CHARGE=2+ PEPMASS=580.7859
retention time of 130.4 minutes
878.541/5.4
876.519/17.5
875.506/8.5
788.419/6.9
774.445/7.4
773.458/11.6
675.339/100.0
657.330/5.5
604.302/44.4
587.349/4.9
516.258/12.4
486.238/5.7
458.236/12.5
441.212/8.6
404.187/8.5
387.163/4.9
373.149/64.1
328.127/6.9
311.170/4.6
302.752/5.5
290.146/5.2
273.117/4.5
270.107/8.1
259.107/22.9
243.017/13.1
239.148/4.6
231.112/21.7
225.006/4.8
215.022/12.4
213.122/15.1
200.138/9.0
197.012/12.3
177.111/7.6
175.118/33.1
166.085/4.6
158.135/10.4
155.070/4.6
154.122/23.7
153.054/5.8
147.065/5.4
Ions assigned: y1 +R = 175.118 | y2 +D = 290.146 | y3 +N = 404.187 | y5 +SL = 604.302 | y6 +A = 675.339 | y7 +I = 788.419 | b2 +[Gln->pyro-Glu]-QF = 259.107 | b3 +N = 373.149 | b4 +I = 486.238 | y2-NH3 = 273.117 | y3-NH3 = 387.163 | y6-H2O = 657.330 | a2 = 231.112 | a4 = 458.236
Possible sequences:
* [Gln->pyro-Glu]-QFNIASLNDR, probability 99%
Chemical formula: C50H77N15O17
Monoisotopic mass: 1159.5622 Da
Precursor mass error: -4.3 ppm
Intensity explained: 59%
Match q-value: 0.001
Protein match: Uncharacterized protein (CHLRE_17g739550v5, A8IR01)
Residues: 189-198
Taxon: Chlamydomonas reinhardtii

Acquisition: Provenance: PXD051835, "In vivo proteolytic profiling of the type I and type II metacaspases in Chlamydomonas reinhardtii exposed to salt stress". Origin (species): Chlamydomonas reinhardtii. Sample conditions: material: cells; extract: N-terminal peptides enriched by strong cation exchange; mix: wild type (light label) and metacaspase mutant (heavy label). Digest: trypsin. Acquisition: HCD on Q Exactive HF.